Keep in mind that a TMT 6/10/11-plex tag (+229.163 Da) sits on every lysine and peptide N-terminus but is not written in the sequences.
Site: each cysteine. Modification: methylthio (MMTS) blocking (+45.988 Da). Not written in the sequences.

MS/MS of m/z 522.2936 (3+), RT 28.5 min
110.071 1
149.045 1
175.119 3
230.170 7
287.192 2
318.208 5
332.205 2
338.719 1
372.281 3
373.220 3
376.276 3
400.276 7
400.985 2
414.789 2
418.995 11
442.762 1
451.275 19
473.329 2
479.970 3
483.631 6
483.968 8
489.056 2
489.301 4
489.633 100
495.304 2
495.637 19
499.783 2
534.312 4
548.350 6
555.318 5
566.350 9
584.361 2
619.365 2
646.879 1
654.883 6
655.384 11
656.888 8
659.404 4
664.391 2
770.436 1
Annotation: 376.28: y1 +K; 338.72: y4 2+ +GSR; 451.28: y6 2+ +PQ; 287.19: b1 +G; 400.28: b2 +L; 659.40: y4-NH3; 442.76: y6-NH3 2+; 534.31: y8-H3PO4 2+; 566.35: b4-H3PO4; 372.28: a2; 489.63: precursor-H3PO4 3+; 230.17: cleaved tag
Call: GLPS(+79.97)PQGSRK, high
PTMs: phosphorylation on S4; Bonds covered: 5 of 9

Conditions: Organism: Mus musculus. Protease: trypsin. Instrument used: Orbitrap Fusion Lumos.